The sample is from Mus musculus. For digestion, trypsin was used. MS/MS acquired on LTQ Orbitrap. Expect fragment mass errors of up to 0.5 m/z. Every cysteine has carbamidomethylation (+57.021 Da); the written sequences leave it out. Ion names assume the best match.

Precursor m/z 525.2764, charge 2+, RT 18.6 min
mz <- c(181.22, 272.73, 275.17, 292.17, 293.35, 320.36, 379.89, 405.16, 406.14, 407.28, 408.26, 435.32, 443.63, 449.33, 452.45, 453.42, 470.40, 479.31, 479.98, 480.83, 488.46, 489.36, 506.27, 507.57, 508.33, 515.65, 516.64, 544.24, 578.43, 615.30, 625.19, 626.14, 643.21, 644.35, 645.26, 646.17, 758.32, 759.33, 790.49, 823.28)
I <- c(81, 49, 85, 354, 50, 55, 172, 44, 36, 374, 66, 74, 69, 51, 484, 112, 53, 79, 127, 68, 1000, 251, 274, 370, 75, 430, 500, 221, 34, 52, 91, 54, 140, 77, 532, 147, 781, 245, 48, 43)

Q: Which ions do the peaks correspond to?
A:
  181.22 y1
  407.28 y3
  544.24 y4
  272.73 y4^2
  645.26 y5
  758.32 y6
  379.89 y6^2
  292.17 b2
  405.16 b3
  506.27 b4
  643.21 b5
  275.17 b2-17
  625.19 b5-18
  615.30 a5
  516.64 precursor-18^2
  408.26 y3 13C
  644.35 b5 13C
  646.17 y5 13C
  759.33 y6 13C

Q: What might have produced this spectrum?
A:
1) YQITHPER(+6) (prob. 99%)